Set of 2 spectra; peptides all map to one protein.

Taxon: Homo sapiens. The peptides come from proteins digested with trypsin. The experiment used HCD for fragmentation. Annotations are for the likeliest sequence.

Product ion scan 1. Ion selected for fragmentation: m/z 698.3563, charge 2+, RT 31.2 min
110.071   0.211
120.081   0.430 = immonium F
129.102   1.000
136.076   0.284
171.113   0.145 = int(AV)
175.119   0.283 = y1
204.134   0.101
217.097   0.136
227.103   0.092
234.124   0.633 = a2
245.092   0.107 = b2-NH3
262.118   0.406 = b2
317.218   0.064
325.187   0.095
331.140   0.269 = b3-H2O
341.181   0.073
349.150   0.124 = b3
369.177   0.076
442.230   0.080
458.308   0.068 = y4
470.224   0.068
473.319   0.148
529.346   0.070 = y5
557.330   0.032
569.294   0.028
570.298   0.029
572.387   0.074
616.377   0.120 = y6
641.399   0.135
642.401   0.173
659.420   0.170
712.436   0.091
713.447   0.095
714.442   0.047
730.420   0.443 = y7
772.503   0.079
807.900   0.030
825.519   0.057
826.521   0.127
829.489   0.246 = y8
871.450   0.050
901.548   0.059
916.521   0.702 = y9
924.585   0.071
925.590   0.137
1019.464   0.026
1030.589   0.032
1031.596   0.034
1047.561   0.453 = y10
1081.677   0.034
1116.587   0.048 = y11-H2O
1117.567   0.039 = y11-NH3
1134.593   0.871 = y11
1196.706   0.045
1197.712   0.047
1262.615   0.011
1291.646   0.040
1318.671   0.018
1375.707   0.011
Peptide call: NFSMSVNSAAVLR (secure, 99%)

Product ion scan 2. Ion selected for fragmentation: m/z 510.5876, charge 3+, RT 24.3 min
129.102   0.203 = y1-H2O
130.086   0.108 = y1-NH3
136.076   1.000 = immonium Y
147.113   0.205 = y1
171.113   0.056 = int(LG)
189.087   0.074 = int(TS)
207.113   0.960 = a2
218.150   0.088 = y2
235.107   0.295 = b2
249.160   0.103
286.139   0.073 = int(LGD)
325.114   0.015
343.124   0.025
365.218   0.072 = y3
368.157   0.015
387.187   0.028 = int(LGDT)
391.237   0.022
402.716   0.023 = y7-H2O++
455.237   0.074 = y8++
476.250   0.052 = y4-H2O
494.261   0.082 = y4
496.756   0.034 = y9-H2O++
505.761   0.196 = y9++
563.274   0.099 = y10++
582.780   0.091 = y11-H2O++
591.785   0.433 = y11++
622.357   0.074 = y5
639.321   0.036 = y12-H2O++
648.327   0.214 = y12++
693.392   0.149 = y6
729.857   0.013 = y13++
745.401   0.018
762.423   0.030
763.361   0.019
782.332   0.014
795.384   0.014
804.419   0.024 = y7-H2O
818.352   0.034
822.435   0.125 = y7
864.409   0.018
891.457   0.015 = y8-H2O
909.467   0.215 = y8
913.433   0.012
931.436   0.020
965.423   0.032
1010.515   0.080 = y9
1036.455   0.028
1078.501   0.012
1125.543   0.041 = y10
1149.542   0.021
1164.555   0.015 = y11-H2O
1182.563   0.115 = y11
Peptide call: AYLGDTSEAKEFAK (secure, 99%)

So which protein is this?
GRB10-interacting GYF protein 2 (GIGYF2, Q6Y7W6).

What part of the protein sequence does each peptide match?
NFSMSVNSAAVLR (91-103), AYLGDTSEAKEFAK (1176-1189).

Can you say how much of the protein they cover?
The protein has 1299 residues and they cover 27 of them (2%).